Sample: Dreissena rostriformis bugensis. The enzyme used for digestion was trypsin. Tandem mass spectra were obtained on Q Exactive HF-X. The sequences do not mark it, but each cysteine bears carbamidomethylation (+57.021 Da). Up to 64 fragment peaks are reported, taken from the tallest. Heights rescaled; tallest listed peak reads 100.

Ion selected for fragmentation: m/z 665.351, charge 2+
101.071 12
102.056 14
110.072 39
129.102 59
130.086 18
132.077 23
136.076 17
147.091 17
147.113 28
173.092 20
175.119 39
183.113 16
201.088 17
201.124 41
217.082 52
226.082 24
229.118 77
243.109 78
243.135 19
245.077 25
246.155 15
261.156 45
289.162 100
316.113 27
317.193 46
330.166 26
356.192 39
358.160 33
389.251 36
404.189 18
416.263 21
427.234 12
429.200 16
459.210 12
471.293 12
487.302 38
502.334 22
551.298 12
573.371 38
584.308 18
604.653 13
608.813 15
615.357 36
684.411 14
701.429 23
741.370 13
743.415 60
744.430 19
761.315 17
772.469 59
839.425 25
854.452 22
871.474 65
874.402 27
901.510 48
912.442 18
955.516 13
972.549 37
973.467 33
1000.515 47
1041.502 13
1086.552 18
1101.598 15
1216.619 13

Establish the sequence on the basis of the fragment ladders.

The 2+ precursor ion, m/z 665.351, has neutral mass 1328.687 Da.

Stepping through the y ions from the C-terminus, beginning from water plus a proton (19.018):
y1 147.113: +128.095 = K
y? 261.156: +114.043 = possibly N, or G + G
y? 389.251: +128.095 = K
y? 502.334: +113.083 = L/I
y? 573.371: +71.037 = A
y? 701.429: +128.058 = Q
y? 772.469: +71.040 = A
y? 901.510: +129.041 = E
y? 972.549: +71.039 = A
y? 1101.598: +129.049 = E
y? 1216.619: +115.021 = D
Gap from the last y ion to MH+: 113.08 = L/I

The b ions, taken from the N-terminus, build up from a proton (1.007):
b2 229.118: +228.111 = possibly D + L/I, or E + V, or M + P
b3 358.160: +129.042 = E
b4 429.200: +71.040 = A

Partial sequence: LDEAEAQALK[gap 114.043]K. Read L as L or I.

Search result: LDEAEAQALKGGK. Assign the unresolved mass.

114.043 = GG (calculated 114.043)
Calculated mass 1328.694 Da; observed 1328.687 Da.

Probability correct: 99%
Fragment annotation:
229.118  b2
772.469  y8
129.102  y1-H2O
901.510  y9
261.156  y3
201.124  a2
573.371  y6
972.549  y10
389.251  y4
358.160  b3
147.113  y1
316.113  internal DEA
330.166  a3
701.429  y7
502.334  y5
130.086  y1-NH3
429.200  b4
1101.598  y11
608.813  y12 2+
102.056  imm E
684.411  y7-NH3
1216.619  y12
955.516  y10-NH3
551.298  y11 2+
101.071  imm Q
Likely also present: TDLEQQQAVAAR (2+, m/z 665.34): y1 175.119, b2 217.082, y2 246.155, y3 317.193, y4 416.263, b4 459.210, y5 487.302, y6 615.357, y7 743.415, y8 871.474, y9 1000.515